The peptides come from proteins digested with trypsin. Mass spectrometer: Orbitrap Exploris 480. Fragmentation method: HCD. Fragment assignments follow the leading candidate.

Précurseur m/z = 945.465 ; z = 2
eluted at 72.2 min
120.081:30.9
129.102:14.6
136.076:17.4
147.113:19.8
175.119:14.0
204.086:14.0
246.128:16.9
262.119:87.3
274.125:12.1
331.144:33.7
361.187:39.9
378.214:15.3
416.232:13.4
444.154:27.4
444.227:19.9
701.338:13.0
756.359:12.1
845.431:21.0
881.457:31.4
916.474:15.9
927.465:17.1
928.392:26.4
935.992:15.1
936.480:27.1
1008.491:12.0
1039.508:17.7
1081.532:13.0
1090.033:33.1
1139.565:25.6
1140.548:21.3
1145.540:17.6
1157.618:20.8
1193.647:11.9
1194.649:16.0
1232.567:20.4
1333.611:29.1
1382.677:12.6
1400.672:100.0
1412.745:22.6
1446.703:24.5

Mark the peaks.
175.12 = y1 +R | 845.43 = y8 | 916.47 = y9 +A | 1145.54 = y12 +GGD | 1232.57 = y13 +S | 1333.61 = y14 +T | 1446.70 = y15 +L | 274.13 = b2 +C[Carbamidomethyl]I | 331.14 = b3 +G | 444.23 = b4 +I | 246.13 = a2 | 416.23 = a4

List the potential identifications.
{"C[Carbamidomethyl]IGILTSGGDAPGM[Oxidation]NAAIR": "very high, 98%"}
Probable co-eluting peptide: FNVQPYTGSYSQADALK, 2+, precursor 944.96. Ions: 147.11 = y1 | 262.12 = b2 | 361.19 = b3 | 1039.51 = y10 | 1140.55 = y11 | 1400.67 = y13